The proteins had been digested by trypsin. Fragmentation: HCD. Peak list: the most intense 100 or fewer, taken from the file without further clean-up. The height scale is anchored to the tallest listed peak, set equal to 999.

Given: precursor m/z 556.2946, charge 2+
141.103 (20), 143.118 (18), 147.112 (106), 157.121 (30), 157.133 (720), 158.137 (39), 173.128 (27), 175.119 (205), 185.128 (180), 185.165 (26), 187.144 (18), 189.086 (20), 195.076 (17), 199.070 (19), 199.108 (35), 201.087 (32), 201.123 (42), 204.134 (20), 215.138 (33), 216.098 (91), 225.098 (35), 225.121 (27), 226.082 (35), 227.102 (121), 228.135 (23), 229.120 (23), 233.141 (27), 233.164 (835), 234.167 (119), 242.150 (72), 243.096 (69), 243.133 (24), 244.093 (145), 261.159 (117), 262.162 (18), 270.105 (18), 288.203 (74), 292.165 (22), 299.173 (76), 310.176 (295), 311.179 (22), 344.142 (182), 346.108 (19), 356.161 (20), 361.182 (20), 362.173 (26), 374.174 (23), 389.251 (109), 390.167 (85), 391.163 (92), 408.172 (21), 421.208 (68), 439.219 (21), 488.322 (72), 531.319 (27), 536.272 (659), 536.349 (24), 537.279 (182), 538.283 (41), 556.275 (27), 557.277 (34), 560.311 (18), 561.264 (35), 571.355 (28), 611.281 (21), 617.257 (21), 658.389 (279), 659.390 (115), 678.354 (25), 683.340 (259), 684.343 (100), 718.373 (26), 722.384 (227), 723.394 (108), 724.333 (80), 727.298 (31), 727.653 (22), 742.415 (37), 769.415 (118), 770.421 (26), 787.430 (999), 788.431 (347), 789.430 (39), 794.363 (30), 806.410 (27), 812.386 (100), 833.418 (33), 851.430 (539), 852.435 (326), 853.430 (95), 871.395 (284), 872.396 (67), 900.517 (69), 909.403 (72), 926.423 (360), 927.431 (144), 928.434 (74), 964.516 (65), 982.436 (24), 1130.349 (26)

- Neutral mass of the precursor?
  1110.575 Da; that is (m/z − 1.00728) times 2.

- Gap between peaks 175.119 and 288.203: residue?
  The observed gap, 113.084, agrees with the residue mass of leucine or isoleucine (L/I), 113.084.

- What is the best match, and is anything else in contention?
  FIESM[Oxidation]VTIR, 99%

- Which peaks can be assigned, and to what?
  175.119 = y1 | 233.164 = a2 | 234.167 = a2 isotope | 261.159 = b2 | 262.162 = b2 isotope | 288.203 = y2 | 389.251 = y3 | 488.322 = y4 | 571.355 = y5-CH4SO | 658.389 = y6-CH4SO | 659.390 = y6-CH4SO isotope | 722.384 = y6 | 723.394 = y6 isotope | 787.430 = y7-CH4SO | 788.431 = y7-CH4SO isotope | 789.430 = y7-CH4SO 2nd isotope | 833.418 = y7-H2O | 851.430 = y7 | 852.435 = y7 isotope | 900.517 = y8-CH4SO | 964.516 = y8
Probably mixed in: AINEFPEYK (2+), giving 147.112 = y1 | 185.128 = b2 | 299.173 = b3 | 310.176 = y2 | 439.219 = y3 | 536.272 = y4 | 683.340 = y5 | 812.386 = y6 | 926.423 = y7